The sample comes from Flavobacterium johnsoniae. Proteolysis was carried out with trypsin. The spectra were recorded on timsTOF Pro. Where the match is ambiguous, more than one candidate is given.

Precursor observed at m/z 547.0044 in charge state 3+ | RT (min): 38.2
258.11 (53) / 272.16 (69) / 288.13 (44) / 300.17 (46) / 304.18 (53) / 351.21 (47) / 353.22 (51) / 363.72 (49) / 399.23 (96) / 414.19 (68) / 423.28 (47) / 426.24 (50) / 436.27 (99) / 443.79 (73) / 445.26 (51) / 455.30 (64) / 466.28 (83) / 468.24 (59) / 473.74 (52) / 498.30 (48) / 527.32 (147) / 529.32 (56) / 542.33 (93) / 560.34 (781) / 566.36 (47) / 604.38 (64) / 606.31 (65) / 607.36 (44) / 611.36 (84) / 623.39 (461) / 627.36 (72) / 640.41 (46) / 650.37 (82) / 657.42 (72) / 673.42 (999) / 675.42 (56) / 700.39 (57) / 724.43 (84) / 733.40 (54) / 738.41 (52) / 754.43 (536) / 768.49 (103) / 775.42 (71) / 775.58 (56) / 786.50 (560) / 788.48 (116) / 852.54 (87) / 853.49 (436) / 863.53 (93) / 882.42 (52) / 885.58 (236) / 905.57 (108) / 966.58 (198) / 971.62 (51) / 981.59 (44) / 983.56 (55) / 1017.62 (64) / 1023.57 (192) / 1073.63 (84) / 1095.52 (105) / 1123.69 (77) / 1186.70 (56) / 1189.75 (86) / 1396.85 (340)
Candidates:
1. NKPILGMVIIN[Deamidated]GLKK (toss-up)
Neutral mass: 1637.991 Da
Fragment matches:
y6	673.42
y5	560.34
y7	786.50
b7	754.43
b6	623.39
b8	853.49
y13	1396.85
y8	885.58
b9	966.58
int(IIN[Deamidated]G)	399.23
y10	1073.63
y5-NH3(2+)	272.16
y11	1186.70
b5	566.36
int(GMV)	288.13